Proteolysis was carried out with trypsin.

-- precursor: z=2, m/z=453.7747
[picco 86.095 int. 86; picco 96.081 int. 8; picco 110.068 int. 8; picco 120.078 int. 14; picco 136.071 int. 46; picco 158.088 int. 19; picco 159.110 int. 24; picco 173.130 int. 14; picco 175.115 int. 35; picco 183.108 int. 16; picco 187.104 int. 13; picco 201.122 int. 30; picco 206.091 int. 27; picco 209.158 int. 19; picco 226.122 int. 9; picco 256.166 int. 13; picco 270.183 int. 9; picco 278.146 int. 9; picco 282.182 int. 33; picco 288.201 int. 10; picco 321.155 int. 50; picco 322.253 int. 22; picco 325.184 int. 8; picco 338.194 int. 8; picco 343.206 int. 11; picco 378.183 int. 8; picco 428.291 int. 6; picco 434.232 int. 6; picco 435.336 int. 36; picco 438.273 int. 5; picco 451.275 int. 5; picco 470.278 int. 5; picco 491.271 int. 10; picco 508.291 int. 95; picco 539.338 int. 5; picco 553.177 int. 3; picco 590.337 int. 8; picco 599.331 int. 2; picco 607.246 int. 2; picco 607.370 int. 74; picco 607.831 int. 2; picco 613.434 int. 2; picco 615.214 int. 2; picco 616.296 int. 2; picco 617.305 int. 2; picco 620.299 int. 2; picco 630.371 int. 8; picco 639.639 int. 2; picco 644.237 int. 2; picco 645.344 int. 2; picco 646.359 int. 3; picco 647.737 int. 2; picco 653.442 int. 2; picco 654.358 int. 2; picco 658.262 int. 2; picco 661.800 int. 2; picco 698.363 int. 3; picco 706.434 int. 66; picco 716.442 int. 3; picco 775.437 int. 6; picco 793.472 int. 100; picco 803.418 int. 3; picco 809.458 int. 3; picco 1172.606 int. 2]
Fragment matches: 86.095 is immonium L/I, 158.088 is y1-17, 173.130 is a2, 175.115 is y1, 183.108 is b2-18, 201.122 is b2, 256.166 is VVG internal, 270.183 is VGI internal, 282.182 is b3-18, 321.155 is y2-17, 338.194 is y2, 343.206 is SVVG internal, 434.232 is y3-17, 438.273 is b5-18, 451.275 is y3, 491.271 is y4-17, 508.291 is y4, 590.337 is y5-17, 607.370 is y5, 706.434 is y6, 775.437 is y7-18, 793.472 is y7
Likeliest peptide: ISVVGIYR (99%)
Modified residues: none
Molecular formula: C42H71N11O11
Precursor mass error: +1.5 ppm
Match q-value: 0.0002